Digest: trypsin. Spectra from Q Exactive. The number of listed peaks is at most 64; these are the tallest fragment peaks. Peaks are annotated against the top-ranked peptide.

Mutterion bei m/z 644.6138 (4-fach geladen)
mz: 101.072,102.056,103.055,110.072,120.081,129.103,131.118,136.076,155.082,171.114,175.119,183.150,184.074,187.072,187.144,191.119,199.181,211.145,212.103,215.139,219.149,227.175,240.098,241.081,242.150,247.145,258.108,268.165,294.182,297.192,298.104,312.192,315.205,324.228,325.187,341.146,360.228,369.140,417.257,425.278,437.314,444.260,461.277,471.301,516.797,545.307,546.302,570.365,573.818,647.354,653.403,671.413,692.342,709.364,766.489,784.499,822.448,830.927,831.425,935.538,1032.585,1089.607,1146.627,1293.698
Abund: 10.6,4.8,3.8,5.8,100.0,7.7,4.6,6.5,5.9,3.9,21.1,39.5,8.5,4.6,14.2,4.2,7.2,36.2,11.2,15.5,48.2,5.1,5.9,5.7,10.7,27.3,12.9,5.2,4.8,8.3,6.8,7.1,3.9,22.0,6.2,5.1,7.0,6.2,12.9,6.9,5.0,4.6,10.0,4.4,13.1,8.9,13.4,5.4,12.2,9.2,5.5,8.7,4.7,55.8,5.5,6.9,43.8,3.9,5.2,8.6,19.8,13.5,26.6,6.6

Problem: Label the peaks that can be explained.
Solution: imm F at 120.081 | y5 at 709.364 | a2 at 219.149 | y6 at 822.448 | PI-CO internal at 183.150 | PI internal at 211.145 | b2 at 247.145 | y10 at 1146.627 | PII internal at 324.228 | y1 at 175.119 | y8 at 1032.585 | LT internal at 215.139 | LT-CO internal at 187.144 | y9 at 1089.607 | y4 at 546.302 | y8++ at 516.797 | QE internal at 258.108 | y3 at 417.257 | y10++ at 573.818 | GGP internal at 212.103 | IQ internal at 242.150 | imm Q at 101.072 | b4 at 461.277 | y11++ at 647.354 | y9++ at 545.307 | b6 at 671.413 | y7 at 935.538 | II-CO internal at 199.181 | LTP internal at 312.192 | b3 at 360.228 | LTPI internal at 425.278 | b7 at 784.499 | y11 at 1293.698 | imm Y at 136.076 | GGPI internal at 325.187 | GP internal at 155.082 | QE-H2O internal at 240.098 | b7-H2O at 766.489 | b6-H2O at 653.403 | GPI internal at 268.165 | y15-NH3++ at 831.425 | II internal at 227.175 | PIII internal at 437.314 | imm E at 102.056 | LTP-H2O internal at 294.182 | y5-NH3 at 692.342 | EG internal at 187.072 | y15-H2O++ at 830.927

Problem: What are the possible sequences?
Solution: FVLTPIIIQEGAFGGPIIYENKR (confidence 0.99)

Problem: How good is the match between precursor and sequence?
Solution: The error is +2.0 ppm relative to the theoretical m/z of 644.6125.

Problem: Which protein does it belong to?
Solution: Ribosome biogenesis protein BRX1 (NCU01524, Q1K5J6), residues 249 to 271.

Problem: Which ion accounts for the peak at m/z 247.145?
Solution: mz=247.145; ion=b2; description=the first 2 residues (FV), charge 1+